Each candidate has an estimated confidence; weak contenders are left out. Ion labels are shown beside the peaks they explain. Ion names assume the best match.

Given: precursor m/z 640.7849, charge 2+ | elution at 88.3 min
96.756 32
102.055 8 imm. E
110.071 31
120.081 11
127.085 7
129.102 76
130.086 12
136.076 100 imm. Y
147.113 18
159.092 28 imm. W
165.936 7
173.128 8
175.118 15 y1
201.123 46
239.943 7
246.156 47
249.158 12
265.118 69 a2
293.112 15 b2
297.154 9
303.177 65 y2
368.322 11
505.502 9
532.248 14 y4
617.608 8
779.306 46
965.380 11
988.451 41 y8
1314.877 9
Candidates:
1) YEGNWVNDQR 90%
Mods: none | Chemical formula: C55H77N17O19 | Calculated mass: 1279.5582 Da | Mass error: -2.3 ppm | Intensity explained: 46% | Bond coverage: 4 of 9 | Protein match: Radial spoke head 1 homolog (TRIADDRAFT_63914, B3RTM5) | Position in protein: 90-99 | Measured neutral mass: 1279.555 Da | Order not fixed by the main ion series: Y1-E2, G3-V6, N7-D8

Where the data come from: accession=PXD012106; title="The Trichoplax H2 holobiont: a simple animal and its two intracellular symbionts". The biological source of the sample is Trichoplax sp. H2. Experimental condition: material: whole animals. Cleavage enzyme: trypsin. Spectra were recorded on Q Exactive using HCD fragmentation.